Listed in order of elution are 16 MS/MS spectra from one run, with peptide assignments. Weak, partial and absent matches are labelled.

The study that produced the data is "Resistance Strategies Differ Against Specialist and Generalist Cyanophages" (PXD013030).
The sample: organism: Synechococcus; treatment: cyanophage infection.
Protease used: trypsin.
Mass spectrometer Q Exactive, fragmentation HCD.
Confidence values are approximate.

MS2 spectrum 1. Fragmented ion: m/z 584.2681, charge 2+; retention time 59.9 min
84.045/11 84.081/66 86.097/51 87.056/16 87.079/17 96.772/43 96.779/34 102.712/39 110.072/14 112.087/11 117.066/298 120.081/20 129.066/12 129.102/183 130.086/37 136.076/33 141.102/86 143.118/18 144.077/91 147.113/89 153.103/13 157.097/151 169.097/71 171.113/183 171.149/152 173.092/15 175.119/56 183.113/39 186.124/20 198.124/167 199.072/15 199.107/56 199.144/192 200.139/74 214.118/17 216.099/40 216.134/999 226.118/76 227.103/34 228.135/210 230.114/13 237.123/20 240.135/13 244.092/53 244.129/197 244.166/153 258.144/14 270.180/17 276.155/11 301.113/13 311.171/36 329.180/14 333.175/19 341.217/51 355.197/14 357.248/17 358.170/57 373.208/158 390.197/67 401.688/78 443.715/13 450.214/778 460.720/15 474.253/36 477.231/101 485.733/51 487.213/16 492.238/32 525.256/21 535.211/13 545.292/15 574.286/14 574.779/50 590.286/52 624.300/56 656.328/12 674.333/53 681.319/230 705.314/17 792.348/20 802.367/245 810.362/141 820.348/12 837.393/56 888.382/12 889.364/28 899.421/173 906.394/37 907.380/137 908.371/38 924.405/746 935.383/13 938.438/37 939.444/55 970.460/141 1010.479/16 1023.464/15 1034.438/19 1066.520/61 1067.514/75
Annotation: {"147.113": "y1", "276.155": "y2", "333.175": "y3", "390.197": "y4", "477.231": "y5", "624.300": "y6", "681.319": "y7", "810.362": "y8", "924.405": "y9", "1023.464": "y10", "244.129": "b2", "358.170": "b3", "487.213": "b4", "129.102": "y1-18", "130.086": "y1-17", "258.144": "y2-18", "230.114": "y5-18^2", "792.348": "y8-18", "906.394": "y9-18", "907.380": "y9-17", "226.118": "b2-18", "117.066": "a1", "216.134": "a2", "186.124": "int(VN-28)", "214.118": "int(VN)", "216.099": "int(NE-28)", "244.092": "int(NE)", "301.113": "int(NEG)", "84.045": "imm E-18", "84.081": "imm K-17", "87.056": "imm N", "120.081": "imm F"}
What it could be: {"[Carbamidomethyl]-SVNEGFSGGEK": "medium, 70%"}
Precursor neutral mass: 1166.522 Da

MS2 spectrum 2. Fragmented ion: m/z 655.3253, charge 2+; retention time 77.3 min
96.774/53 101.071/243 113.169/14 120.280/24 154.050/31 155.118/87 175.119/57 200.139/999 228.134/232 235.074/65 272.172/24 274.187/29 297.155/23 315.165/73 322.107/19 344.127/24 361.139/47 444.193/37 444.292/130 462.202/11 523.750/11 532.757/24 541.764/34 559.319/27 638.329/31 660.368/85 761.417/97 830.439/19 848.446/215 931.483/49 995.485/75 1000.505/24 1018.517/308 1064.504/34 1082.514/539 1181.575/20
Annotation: {"175.119": "y1", "274.187": "y2", "444.292": "y4", "559.319": "y5", "660.368": "y6", "761.417": "y7", "848.446": "y8", "995.485": "y9", "1082.514": "y10", "541.764": "y10^2", "1181.575": "y11", "228.134": "b2", "315.165": "b3", "462.202": "b4", "830.439": "y8-18", "931.483": "y9-64", "1018.517": "y10-64", "1064.504": "y10-18", "532.757": "y10-18^2", "297.155": "b3-18", "444.193": "b4-18", "101.071": "a1", "200.139": "a2", "235.074": "int(SM[Oxidation])", "322.107": "int(SM[Oxidation]S)"}
What it could be: {"[Carbamidomethyl]-AVSM[Oxidation]STTDGLVR": "low, 55%"}
Precursor neutral mass: 1308.636 Da

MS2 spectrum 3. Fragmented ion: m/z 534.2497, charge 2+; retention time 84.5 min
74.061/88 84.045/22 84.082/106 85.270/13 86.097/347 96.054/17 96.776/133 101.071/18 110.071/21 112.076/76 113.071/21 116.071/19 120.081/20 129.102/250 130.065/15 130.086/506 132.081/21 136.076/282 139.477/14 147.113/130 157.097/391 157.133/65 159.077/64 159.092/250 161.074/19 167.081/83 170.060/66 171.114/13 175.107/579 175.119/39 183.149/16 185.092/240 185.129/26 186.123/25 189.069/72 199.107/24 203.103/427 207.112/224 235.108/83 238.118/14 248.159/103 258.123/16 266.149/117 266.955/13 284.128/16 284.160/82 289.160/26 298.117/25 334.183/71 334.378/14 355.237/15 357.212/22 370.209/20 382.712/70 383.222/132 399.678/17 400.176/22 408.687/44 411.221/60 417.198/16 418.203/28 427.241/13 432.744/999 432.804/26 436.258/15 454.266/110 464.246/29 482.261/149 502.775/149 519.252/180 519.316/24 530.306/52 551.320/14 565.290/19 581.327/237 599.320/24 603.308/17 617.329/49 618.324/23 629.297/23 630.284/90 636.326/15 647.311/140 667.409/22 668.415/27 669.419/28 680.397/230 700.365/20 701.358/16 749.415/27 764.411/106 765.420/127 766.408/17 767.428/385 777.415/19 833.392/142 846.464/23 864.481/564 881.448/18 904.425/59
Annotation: nothing assigned
What it could be: unknown
Precursor neutral mass: 1066.485 Da

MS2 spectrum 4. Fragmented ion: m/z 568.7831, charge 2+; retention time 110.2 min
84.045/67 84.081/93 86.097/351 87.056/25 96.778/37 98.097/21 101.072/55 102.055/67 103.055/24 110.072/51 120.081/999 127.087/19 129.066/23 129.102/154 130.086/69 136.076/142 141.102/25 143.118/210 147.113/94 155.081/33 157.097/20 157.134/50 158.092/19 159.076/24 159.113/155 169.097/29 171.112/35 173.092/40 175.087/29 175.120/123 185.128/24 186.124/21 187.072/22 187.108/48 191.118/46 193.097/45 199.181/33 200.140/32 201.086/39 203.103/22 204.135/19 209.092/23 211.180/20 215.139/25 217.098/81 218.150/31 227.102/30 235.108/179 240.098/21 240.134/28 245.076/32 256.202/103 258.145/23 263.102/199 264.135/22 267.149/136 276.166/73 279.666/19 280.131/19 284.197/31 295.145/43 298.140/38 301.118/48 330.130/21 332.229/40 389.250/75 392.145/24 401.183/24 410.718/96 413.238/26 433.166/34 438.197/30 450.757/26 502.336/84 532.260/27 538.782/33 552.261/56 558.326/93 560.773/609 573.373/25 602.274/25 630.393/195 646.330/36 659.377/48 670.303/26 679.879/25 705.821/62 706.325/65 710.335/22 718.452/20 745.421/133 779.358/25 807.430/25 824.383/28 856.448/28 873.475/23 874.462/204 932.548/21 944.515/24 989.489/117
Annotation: nothing assigned
What it could be: not identified
Precursor neutral mass: 1135.552 Da

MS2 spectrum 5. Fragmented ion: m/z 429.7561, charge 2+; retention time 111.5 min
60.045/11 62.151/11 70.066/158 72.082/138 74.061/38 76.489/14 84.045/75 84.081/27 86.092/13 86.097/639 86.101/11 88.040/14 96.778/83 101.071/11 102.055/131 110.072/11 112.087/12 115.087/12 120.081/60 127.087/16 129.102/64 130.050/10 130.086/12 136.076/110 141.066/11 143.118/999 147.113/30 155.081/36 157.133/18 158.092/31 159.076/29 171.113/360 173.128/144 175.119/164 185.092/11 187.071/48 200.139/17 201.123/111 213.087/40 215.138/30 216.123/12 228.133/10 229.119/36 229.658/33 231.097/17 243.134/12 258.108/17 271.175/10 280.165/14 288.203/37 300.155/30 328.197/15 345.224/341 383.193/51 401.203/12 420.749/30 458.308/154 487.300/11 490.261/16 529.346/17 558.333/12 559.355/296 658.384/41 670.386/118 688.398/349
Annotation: {"175.119": "y1", "288.203": "y2", "458.308": "y4", "229.658": "y4^2", "559.355": "y5", "688.398": "y6", "171.113": "b1", "300.155": "b2", "401.203": "b3", "158.092": "y1-17", "271.175": "y2-17", "670.386": "y6-18", "383.193": "b3-18", "143.118": "a1", "420.749": "precursor-18^2", "213.087": "int(ET-18)", "231.097": "int(ET)", "72.082": "imm V", "74.061": "imm T", "84.045": "imm E-18", "86.097": "imm L/I", "102.055": "imm E", "112.087": "imm R-17"}
What it could be: {"[Carbamidomethyl]-LETAVLR": "fairly high, 90%"}
Monoisotopic mass: 857.4971 Da
Precursor neutral mass: 857.498 Da
Stretches of unproven order: A4-V5

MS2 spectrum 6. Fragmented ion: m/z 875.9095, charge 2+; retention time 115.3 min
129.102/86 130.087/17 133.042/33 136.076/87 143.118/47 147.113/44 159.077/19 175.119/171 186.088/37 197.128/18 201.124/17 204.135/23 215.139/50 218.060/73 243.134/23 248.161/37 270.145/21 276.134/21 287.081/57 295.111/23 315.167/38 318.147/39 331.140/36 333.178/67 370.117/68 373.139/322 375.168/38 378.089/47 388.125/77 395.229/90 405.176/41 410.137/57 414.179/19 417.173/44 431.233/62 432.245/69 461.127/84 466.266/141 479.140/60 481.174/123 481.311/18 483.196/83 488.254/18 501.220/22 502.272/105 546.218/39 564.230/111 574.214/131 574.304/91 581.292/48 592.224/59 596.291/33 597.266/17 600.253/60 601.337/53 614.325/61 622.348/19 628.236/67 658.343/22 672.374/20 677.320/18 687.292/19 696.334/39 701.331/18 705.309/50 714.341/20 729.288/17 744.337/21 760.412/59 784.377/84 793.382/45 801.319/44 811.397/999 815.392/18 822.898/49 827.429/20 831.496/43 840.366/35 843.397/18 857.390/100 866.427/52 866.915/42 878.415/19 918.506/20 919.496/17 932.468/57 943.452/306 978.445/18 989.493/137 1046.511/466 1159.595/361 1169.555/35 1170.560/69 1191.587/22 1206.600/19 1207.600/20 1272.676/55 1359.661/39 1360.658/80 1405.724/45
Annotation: {"147.113": "y1", "333.178": "y2", "432.245": "y3", "760.412": "y7", "932.468": "y9", "989.493": "y10", "1046.511": "y11", "1159.595": "y12", "1272.676": "y13", "218.060": "b2", "378.089": "b3", "479.140": "b4", "592.224": "b5", "705.309": "b6", "129.102": "y1-18", "130.087": "y1-17", "315.167": "y2-18", "461.127": "b4-18", "574.214": "b5-18", "687.292": "b6-18", "564.230": "a5", "866.915": "precursor-18^2", "375.168": "int(C[Carbamidomethyl]TI)", "488.254": "int(C[Carbamidomethyl]TII)", "133.042": "imm C(cam)"}
What it could be: {"GC[Carbamidomethyl]C[Carbamidomethyl]TIIGGGDSVAAVE[Carbamidomethyl]K": "medium, 75%"}
Precursor neutral mass: 1749.804 Da

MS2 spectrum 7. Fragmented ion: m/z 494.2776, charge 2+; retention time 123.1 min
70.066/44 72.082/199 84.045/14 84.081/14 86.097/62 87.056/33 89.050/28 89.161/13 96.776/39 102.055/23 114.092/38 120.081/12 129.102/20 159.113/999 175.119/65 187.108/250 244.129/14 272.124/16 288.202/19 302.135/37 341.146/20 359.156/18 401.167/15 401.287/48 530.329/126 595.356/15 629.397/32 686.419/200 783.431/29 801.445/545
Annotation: nothing assigned
What it could be: no reliable match
Precursor neutral mass: 986.541 Da

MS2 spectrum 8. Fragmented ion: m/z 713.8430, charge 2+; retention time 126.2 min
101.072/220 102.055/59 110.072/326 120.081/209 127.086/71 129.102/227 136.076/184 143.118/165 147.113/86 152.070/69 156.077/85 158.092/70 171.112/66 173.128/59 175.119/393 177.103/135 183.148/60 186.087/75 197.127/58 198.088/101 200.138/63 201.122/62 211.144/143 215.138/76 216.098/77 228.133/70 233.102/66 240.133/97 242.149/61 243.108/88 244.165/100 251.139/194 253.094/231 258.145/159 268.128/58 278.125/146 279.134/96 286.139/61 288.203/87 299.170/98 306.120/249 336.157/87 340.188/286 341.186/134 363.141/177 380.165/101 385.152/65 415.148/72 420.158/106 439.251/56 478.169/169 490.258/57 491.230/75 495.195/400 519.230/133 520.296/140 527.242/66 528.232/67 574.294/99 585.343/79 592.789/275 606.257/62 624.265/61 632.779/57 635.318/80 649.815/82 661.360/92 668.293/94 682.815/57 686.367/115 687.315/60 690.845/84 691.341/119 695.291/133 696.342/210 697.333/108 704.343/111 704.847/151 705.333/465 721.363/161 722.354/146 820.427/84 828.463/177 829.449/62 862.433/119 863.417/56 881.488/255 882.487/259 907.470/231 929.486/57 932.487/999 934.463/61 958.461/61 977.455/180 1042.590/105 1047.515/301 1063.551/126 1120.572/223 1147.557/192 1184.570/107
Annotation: {"175.119": "y1", "520.296": "y4", "635.318": "y5", "722.354": "y6", "932.487": "y8", "1047.515": "y9", "1184.570": "y10", "592.789": "y10^2", "649.815": "y11^2", "243.108": "b2", "380.165": "b3", "495.195": "b4", "705.333": "b6", "158.092": "y1-17", "704.343": "y6-18", "363.141": "b3-17", "478.169": "b4-17", "687.315": "b6-18", "101.072": "a1", "704.847": "precursor-18^2", "110.072": "imm H"}
What it could be: {"[Carbamidomethyl]-ANHDPISDMLTR": "fairly high, 90%"}
Monoisotopic mass: 1425.6671 Da
Precursor neutral mass: 1425.671 Da
Stretches of unproven order: P5-I6, M9-T11

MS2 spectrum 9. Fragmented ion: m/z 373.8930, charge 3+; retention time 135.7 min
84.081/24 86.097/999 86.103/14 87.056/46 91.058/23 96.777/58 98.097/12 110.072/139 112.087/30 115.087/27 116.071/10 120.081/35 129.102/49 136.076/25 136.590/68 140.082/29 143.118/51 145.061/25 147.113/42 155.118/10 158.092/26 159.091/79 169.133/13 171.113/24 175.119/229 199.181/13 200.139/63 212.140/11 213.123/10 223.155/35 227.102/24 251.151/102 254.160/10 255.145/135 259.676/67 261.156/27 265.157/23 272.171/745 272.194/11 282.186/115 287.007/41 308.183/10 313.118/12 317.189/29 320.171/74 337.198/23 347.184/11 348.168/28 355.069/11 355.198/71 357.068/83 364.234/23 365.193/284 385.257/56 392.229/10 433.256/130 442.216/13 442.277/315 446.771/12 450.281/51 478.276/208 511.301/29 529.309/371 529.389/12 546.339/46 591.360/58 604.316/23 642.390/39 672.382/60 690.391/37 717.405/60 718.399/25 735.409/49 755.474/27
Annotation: {"175.119": "y1", "272.171": "y2", "136.590": "y2^2", "385.257": "y3", "442.277": "y4", "529.309": "y5", "265.157": "y5^2", "642.390": "y6", "755.474": "y7", "446.771": "y8^2", "365.193": "b3", "478.276": "b4", "591.360": "b5", "735.409": "b7", "158.092": "y1-17", "254.160": "y2-18", "255.145": "y2-17", "511.301": "y5-18", "347.184": "b3-18", "717.405": "b7-18", "87.056": "a1", "200.139": "a2", "337.198": "a3", "450.281": "a4", "143.118": "int(GL-28)", "145.061": "int(SG)", "171.113": "int(GL)", "223.155": "int(LH-28)", "251.151": "int(LH)", "355.198": "int(SGLP)", "364.234": "int(LHL)", "86.097": "imm L/I", "110.072": "imm H", "112.087": "imm R-17"}
What it could be: {"[Carbamidomethyl]-GLHLLSGLPR": "medium, 65%", "GLH[Carbamidomethyl]LLSGLPR": "very low, 5%"}
Positional isomers that this scan does not fully resolve.
Precursor neutral mass: 1118.657 Da

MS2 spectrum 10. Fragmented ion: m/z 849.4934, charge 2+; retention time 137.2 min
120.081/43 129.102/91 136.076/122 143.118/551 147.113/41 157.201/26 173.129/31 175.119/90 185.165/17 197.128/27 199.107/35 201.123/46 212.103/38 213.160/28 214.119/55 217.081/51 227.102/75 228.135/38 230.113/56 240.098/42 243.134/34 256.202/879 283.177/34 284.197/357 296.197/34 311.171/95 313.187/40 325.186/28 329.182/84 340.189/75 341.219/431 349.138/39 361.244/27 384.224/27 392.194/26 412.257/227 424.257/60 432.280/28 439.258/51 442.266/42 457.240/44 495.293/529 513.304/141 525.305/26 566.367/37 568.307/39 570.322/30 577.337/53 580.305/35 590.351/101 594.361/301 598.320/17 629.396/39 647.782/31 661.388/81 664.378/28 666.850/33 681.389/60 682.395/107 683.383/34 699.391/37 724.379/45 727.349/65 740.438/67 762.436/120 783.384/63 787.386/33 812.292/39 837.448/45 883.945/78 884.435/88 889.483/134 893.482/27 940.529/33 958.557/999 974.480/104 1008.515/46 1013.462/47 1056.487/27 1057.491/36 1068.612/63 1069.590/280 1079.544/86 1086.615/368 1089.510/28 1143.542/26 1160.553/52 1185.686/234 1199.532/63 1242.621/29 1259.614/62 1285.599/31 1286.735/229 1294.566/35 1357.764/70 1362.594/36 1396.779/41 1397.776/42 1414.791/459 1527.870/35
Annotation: {"147.113": "y1", "361.244": "y3", "432.280": "y4", "590.351": "y6", "661.388": "y7", "762.436": "y8", "958.557": "y10", "1086.615": "y11", "1185.686": "y12", "1286.735": "y13", "1357.764": "y14", "1414.791": "y15", "1527.870": "y16", "284.197": "b2", "341.219": "b3", "412.257": "b4", "513.304": "b5", "129.102": "y1-18", "1068.612": "y11-18", "1069.590": "y11-17", "1396.779": "y15-18", "1397.776": "y15-17", "699.391": "y15-17^2", "495.293": "b5-18", "594.361": "b6-18", "143.118": "a1", "256.202": "a2", "173.129": "int(TV-28)", "197.128": "int(PV)", "201.123": "int(TV)", "212.103": "int(GAT-18)", "228.135": "int(VQ)", "230.113": "int(GAT)", "311.171": "int(TVQ-18)", "325.186": "int(VQP)", "329.182": "int(TVQ)", "424.257": "int(VQPV)"}
What it could be: {"[Carbamidomethyl]-LLGATVQPVTAGTATLK": "fairly high, 85%"}
Monoisotopic mass: 1696.9723 Da
Precursor neutral mass: 1696.972 Da
Stretches of unproven order: P8-V9, G12-T13, T15-L16

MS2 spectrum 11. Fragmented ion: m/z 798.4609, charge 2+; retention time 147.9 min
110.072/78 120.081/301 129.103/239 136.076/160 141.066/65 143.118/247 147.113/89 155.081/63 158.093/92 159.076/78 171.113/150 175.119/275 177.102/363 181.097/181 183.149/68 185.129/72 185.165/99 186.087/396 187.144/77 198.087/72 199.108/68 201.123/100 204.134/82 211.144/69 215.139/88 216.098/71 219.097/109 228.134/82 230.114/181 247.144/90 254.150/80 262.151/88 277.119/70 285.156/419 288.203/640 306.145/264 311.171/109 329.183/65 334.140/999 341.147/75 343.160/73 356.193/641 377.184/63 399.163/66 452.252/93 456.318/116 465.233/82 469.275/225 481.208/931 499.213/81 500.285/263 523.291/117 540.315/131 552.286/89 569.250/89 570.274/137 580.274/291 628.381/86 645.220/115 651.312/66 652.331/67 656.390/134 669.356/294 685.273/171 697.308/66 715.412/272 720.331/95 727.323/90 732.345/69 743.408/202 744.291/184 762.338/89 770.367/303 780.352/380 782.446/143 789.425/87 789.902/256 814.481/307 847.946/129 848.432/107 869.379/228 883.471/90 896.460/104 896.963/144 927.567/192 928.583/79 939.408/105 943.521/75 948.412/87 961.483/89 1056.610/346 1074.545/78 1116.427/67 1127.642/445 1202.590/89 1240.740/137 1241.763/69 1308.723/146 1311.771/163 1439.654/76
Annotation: {"175.119": "y1", "288.203": "y2", "500.285": "y4", "628.381": "y5", "715.412": "y6", "814.481": "y7", "927.567": "y8", "1056.610": "y9", "1127.642": "y10", "1240.740": "y11", "1311.771": "y12", "656.390": "y12^2", "186.087": "b2", "285.156": "b3", "356.193": "b4", "469.275": "b5", "540.315": "b6", "669.356": "b7", "782.446": "b8", "1308.723": "b13", "158.093": "a2", "228.134": "int(GVA)"}
What it could be: {"[Carbamidomethyl]-AGVALAEIVSKPDLR": "medium, 65%"}
Precursor neutral mass: 1594.907 Da

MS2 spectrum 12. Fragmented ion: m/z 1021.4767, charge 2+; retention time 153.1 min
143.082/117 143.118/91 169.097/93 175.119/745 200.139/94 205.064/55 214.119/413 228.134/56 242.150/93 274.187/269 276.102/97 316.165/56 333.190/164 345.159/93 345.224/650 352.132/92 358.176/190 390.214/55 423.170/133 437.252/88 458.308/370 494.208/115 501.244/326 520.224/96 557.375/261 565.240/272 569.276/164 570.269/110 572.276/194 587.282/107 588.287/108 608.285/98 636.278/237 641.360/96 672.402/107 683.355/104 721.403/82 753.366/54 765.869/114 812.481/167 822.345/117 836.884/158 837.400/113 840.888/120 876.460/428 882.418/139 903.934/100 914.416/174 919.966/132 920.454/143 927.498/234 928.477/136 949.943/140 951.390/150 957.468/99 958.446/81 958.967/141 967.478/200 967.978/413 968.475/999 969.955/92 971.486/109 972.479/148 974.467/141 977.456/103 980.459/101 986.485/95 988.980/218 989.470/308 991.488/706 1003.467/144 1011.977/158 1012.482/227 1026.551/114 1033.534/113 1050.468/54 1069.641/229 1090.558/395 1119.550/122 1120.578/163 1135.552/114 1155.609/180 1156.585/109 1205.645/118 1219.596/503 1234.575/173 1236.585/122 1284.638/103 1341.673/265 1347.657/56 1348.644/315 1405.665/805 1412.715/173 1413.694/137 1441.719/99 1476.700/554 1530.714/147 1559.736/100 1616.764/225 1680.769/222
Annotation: {"175.119": "y1", "274.187": "y2", "345.224": "y3", "458.308": "y4", "557.375": "y5", "672.402": "y6", "876.460": "y8", "991.488": "y9", "1090.558": "y10", "1219.596": "y11", "1348.644": "y12", "1405.665": "y13", "1476.700": "y14", "949.943": "y18^2", "143.082": "b2", "565.240": "b6", "636.278": "b7", "822.345": "b9", "951.390": "b10", "1050.468": "b11", "974.467": "y9-17", "1026.551": "y10-64", "1284.638": "y12-64", "1341.673": "y13-64", "608.285": "a7", "1011.977": "precursor-18^2", "423.170": "int(SFGM)", "1012.482": "precursor-18^2 13C"}
What it could be: {"AASFGMAGEEVDGM[Oxidation]DVLAVR picked at isotope +1": "high, 99%"}
Monoisotopic mass: 2039.9292 Da
Precursor neutral mass: 2040.939 Da (M+1 peak)
Stretches of unproven order: S3-M6, G13-M14

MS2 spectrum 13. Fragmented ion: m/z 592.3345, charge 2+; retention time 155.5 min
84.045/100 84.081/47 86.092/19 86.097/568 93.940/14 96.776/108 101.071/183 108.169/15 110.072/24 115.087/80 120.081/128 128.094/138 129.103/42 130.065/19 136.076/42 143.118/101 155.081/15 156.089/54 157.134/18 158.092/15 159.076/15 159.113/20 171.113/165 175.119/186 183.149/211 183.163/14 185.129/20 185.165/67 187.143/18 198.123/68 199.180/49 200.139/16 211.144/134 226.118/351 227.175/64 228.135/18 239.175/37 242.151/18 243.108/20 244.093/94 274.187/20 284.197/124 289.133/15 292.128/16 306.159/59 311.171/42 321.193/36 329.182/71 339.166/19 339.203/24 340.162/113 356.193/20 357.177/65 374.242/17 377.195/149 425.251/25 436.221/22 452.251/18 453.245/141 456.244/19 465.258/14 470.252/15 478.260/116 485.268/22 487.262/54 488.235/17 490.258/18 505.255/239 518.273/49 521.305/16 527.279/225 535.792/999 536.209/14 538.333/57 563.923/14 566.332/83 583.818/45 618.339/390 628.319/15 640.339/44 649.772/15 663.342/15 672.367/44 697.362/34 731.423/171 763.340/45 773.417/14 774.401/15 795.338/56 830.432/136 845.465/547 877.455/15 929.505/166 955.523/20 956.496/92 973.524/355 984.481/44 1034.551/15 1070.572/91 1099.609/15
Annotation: nothing assigned
What it could be: no peptide assigned
Precursor neutral mass: 1182.654 Da

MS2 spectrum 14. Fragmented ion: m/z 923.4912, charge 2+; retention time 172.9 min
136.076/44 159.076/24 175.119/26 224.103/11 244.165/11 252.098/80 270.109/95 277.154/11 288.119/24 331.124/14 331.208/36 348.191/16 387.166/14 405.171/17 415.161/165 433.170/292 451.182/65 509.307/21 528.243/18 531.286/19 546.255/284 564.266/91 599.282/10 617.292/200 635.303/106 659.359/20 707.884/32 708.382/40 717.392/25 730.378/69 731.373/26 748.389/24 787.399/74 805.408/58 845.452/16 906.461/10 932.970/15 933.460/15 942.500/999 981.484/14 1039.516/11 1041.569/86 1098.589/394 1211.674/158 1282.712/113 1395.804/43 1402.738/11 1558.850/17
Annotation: {"175.119": "y1", "331.208": "y3", "531.286": "y5", "717.392": "y7", "845.452": "y9", "942.500": "y10", "1041.569": "y11", "1098.589": "y12", "1211.674": "y13", "1282.712": "y14", "1395.804": "y15", "1558.850": "y16", "288.119": "b2", "451.182": "b3", "564.266": "b4", "635.303": "b5", "748.389": "b6", "805.408": "b7", "270.109": "b2-18", "433.170": "b3-18", "546.255": "b4-18", "617.292": "b5-18", "730.378": "b6-18", "787.399": "b7-18", "159.076": "a1", "277.154": "int(YL)", "348.191": "int(YLA)", "136.076": "imm Y"}
What it could be: {"[Carbamidomethyl]-ETYLALGVPGASVAEGVR": "low, 40%", "E[Carbamidomethyl]TYLALGVPGASVAEGVR": "very low, 25%"}
Positional isomers that this scan does not fully resolve.
Precursor neutral mass: 1844.968 Da

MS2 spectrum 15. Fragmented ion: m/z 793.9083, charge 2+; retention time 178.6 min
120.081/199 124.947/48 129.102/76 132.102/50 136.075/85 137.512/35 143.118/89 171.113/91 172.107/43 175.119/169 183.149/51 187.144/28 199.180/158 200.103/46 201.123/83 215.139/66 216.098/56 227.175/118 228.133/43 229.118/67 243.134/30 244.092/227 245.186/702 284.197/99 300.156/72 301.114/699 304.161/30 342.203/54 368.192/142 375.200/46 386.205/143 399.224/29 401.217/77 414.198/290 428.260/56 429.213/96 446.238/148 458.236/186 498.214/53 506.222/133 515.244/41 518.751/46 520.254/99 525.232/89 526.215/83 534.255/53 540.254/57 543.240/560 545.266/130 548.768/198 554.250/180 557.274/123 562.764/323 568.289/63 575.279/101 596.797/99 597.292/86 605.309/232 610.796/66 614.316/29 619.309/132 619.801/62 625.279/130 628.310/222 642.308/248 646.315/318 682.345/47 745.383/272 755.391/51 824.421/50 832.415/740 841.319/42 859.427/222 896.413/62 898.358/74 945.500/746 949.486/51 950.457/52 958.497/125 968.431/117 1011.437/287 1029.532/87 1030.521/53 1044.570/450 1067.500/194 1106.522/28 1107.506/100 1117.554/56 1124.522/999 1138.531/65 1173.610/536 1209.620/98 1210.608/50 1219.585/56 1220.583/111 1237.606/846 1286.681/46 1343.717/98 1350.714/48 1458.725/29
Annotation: {"175.119": "y1", "304.161": "y2", "375.200": "y3", "446.238": "y4", "575.279": "y5", "646.315": "y6", "745.383": "y7", "832.415": "y8", "945.500": "y9", "1044.570": "y10", "1173.610": "y11", "1343.717": "y13", "244.092": "b2", "301.114": "b3", "414.198": "b4", "543.240": "b5", "642.308": "b6", "755.391": "b7", "429.213": "y4-17", "628.310": "y6-18", "525.232": "b5-18", "824.421": "b8-18", "216.098": "a2", "386.205": "a4", "515.244": "a5", "614.316": "a6", "143.118": "int(GL-28)", "171.113": "int(GL)", "201.123": "int(LS)", "215.139": "int(LE-28)", "229.118": "int(EV)", "243.134": "int(LE)", "300.156": "int(GLE)", "342.203": "int(LEV)", "399.224": "int(GLEV)"}
What it could be: {"[Carbamidomethyl]-ADGLEVLSVAEAAER": "low, 60%", "AD[Carbamidomethyl]GLEVLSVAEAAER": "very low, 10%"}
Positional isomers that this scan does not fully resolve.
Precursor neutral mass: 1585.802 Da

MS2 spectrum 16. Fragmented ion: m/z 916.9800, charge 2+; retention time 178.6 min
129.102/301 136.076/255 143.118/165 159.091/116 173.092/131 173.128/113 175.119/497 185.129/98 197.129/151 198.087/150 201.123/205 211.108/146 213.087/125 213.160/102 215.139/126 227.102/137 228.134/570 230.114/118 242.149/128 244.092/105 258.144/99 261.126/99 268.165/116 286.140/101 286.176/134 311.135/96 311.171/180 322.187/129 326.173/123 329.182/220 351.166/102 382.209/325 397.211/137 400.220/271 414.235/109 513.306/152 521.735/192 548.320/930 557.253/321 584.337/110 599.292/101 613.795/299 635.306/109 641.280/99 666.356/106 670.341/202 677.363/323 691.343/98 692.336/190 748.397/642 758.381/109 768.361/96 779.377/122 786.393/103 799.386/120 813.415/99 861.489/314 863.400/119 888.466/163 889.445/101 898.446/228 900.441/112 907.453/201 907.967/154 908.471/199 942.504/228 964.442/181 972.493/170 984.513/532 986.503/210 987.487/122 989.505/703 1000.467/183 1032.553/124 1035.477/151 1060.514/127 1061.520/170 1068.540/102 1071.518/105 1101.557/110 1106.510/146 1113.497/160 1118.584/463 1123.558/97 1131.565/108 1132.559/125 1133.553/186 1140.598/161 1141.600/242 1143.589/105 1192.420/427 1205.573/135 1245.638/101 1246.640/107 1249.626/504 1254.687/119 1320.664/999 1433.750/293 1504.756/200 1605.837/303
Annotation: {"175.119": "y1", "548.320": "y4", "677.363": "y5", "748.397": "y6", "1118.584": "y9", "1249.626": "y10", "1320.664": "y11", "1433.750": "y12", "1605.837": "y14", "228.134": "b2", "329.182": "b3", "400.220": "b4", "513.306": "b5", "584.337": "b6", "986.503": "b9", "1101.557": "y9-17", "211.108": "b2-17", "311.171": "b3-18", "382.209": "b4-18", "1068.540": "b10-17", "908.471": "precursor-17^2", "173.092": "int(TA)", "185.129": "int(AI)", "227.102": "int(EP)", "230.114": "int(QT)", "261.126": "int(PY)", "268.165": "int(TAI-18)", "286.176": "int(TAI)", "397.211": "int(VAEP)", "414.235": "int(QTAI)", "136.076": "imm Y"}
What it could be: {"VQTAIAMQE[Methyl]VAEPYIR": "medium, 65%"}
Precursor neutral mass: 1831.945 Da